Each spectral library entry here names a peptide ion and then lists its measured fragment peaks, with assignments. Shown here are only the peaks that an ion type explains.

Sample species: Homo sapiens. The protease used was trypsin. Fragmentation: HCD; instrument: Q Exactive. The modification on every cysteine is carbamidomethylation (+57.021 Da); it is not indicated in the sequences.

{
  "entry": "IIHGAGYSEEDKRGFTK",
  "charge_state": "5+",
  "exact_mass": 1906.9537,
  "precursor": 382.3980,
  "peakList": [[102.0551,22,"Imm-E"],[110.0713,27,"Imm-H"],[129.1020,84,"y1-H2O"],[130.0860,19,"y1-NH3"],[136.0753,100,"Imm-Y"],[147.1125,33,"y1"],[248.1596,6,"y2"],[308.1708,6,"int IHG"],[323.1454,16,"int HGAG"],[359.7199,5,"y6-H2O++"],[368.7261,26,"y6++"],[379.2078,11,"int IHGA"],[426.2392,10,"y7++"],[481.7545,10,"y8-H2O++"],[490.7608,18,"y8++"],[546.2757,10,"y9-H2O++"],[549.3109,5,"b6"],[555.2810,17,"y9++"],[589.7910,7,"y10-H2O++"],[598.7972,42,"y10++"],[608.3494,7,"y5"],[708.8370,8,"y12++"],[709.3400,8,"y12++ isotope"],[736.4464,8,"y6"]]
}
Posterior probability: 98%

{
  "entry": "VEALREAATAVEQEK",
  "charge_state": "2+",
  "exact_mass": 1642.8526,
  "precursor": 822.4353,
  "peakList": [[101.0712,17,"Imm-Q"],[129.1022,44,"y1-H2O"],[130.0863,17,"y1-NH3"],[147.1126,35,"y1"],[229.1183,11,"b2"],[230.1136,31,"int EQ-CO"],[240.0977,11,"int EQ-H2O"],[258.1085,11,"int EQ"],[258.1445,22,"y2-H2O"],[276.1551,22,"y2"],[386.2026,15,"y3-H2O"],[387.1870,21,"y3-NH3"],[404.2148,18,"y3"],[497.7687,11,"b10-H2O++"],[506.7748,15,"b10++"],[515.2460,12,"y4-H2O"],[533.2561,28,"y4"],[632.3242,11,"y5"],[703.3610,31,"y6"],[708.3762,37,"y13++"],[804.4156,15,"y7"],[813.4255,21,"precursor-H2O++"],[813.9217,34,"precursor-NH3++"],[875.4512,15,"y8"],[941.5002,18,"b9"],[1012.5398,55,"b10"],[1083.6146,21,"a11"],[1111.6096,76,"b11"],[1240.6501,100,"b12"],[1368.7118,32,"b13"],[1469.7593,12,"a14"],[1497.7560,37,"b14"]]
}
Posterior probability: 99%

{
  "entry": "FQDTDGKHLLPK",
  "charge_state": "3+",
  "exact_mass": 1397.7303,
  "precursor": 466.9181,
  "peakList": [[110.0715,8,"Imm-H"],[120.0808,100,"Imm-F"],[129.1022,21,"y1-H2O"],[130.0862,4,"y1-NH3"],[147.1127,10,"y1"],[186.1236,3,"int GK"],[226.1550,12,"y2-H2O"],[244.1655,48,"y2"],[251.1504,5,"int HL"],[259.1076,5,"b2-NH3"],[276.1341,8,"b2"],[304.1998,4,"y5++"],[357.2491,5,"y3"],[364.2344,4,"int HLL"],[396.7578,6,"y7++"],[470.3340,2,"y4"],[504.7961,3,"y9++"],[562.3082,7,"y10++"],[607.3932,5,"y5"],[617.3336,3,"y11-H2O++"],[792.5065,2,"y7"],[907.5364,3,"y8"]]
}
Posterior probability: 99%

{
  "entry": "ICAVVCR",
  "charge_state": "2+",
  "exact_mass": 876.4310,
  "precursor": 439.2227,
  "peakList": [[133.0427,8,"Imm-C(cam)"],[143.1183,2,"int AV-CO"],[158.0922,4,"y1-NH3"],[171.1131,2,"int AV"],[175.1187,24,"y1"],[204.0801,8,"int CA-CO"],[232.0745,8,"int CA"],[246.1267,8,"a2"],[260.1056,3,"int VC"],[274.1215,13,"b2"],[318.1226,11,"y2-NH3"],[331.1425,8,"int CAV"],[335.1487,6,"y2"],[345.1583,4,"b3"],[382.6800,4,"y6++"],[417.1902,6,"y3-NH3"],[434.2170,23,"y3"],[533.2852,33,"y4"],[587.2955,2,"y5-NH3"],[604.3216,100,"y5"],[747.3241,3,"y6-NH3"],[764.3515,75,"y6"]]
}
Posterior probability: 99%

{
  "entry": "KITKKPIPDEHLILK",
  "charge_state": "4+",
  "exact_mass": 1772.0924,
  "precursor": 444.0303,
  "peakList": [[101.1075,3,"a1"],[110.0714,17,"Imm-H"],[129.1021,100,"y1-H2O"],[130.0860,19,"y1-NH3"],[147.1125,23,"y1"],[183.1490,43,"int PI-CO"],[185.0919,3,"int PD-CO"],[199.1800,5,"int LI-CO"],[211.1438,11,"int PI"],[213.0866,9,"int PD"],[223.1551,10,"int HL-CO"],[225.1593,4,"b2-NH3"],[227.1748,6,"int LI"],[230.1497,22,"int TK"],[242.1858,5,"b2"],[249.0977,5,"int EH-H2O"],[251.1499,12,"int HL"],[257.1965,7,"int KK"],[260.1965,15,"y2"],[267.1082,5,"int EH"],[291.7016,7,"b5-NH3++"],[300.2149,3,"b5++"],[312.2150,5,"y5++"],[342.1293,4,"int PDE"],[343.2329,3,"b3"],[358.2437,6,"int TKK"],[362.1811,3,"int EHL-H2O"],[367.7309,9,"y6-H2O++"],[373.2800,8,"y3"],[376.7355,5,"y6++"],[380.1924,4,"int EHL"],[429.9177,4,"b11+++"],[453.3178,4,"b4-H2O"],[471.3282,10,"b4"],[473.7705,3,"y8-H2O++"],[479.1881,8,"int PDEH"],[482.7756,51,"y8++"],[486.3637,11,"y4"],[493.2761,3,"int EHLI"],[511.3206,4,"b9++"],[592.2704,14,"int PDEHL"],[599.4211,5,"b5"],[623.4218,4,"y5"],[635.8594,7,"b11-NH3++"],[644.3719,6,"b11++"],[700.9124,4,"b12++"],[705.3547,17,"int PDEHLI"],[752.4654,8,"y6"],[867.4896,10,"y7"],[964.5427,30,"y8"]]
}
Posterior probability: 99%